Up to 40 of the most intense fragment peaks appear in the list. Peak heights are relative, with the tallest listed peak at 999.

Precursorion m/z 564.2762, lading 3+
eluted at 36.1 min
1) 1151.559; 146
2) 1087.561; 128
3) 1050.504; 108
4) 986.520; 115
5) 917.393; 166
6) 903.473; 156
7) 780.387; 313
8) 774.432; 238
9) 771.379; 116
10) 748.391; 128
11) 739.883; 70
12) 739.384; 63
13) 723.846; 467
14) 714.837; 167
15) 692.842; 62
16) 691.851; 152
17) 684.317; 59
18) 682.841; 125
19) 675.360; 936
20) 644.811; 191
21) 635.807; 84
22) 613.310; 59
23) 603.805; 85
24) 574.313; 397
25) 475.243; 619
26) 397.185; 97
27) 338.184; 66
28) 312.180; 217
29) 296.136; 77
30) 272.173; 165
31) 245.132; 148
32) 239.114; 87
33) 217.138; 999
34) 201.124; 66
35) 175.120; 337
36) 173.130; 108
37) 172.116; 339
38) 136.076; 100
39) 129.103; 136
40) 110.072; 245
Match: MLGTHTM[+15.9949]EVTVYHR 99%
Theoretical neutral mass: 1689.7967 Da; Precursor error: +6.0 ppm; Intensity explained: 85%; Bonds covered: 12 of 13; Protein: Melanocyte protein PMEL (PMEL, P40967); Residues: 178-191; Order not shown by the fragments: G3-T4
Identified fragments: 217.138 (a2); 675.360 (y5); 475.243 (y3); 723.846 (y12^2+); 574.313 (y4); 175.120 (y1); 780.387 (y13^2+); 110.072 (imm H); 774.432 (y6); 312.180 (y2); 644.811 (y10^2+); 714.837 (y12-H2O^2+); 917.393 (b8); 903.473 (y7); 691.851 (y12-CH4SO^2+); 245.132 (b2); 1151.559 (y9); 748.391 (y13-CH4SO^2+); 1087.561 (y9-CH4SO); 771.379 (y13-H2O^2+); 173.130 (int VT-CO); 1050.504 (y8); 136.076 (imm Y); 397.185 (int GTHT); 239.114 (int TH); 635.807 (y10-H2O^2+); 296.136 (int GTH); 201.124 (int VT); 338.184 (y5^2+)

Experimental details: The analysed material came from Homo sapiens. Fragmentation used: HCD.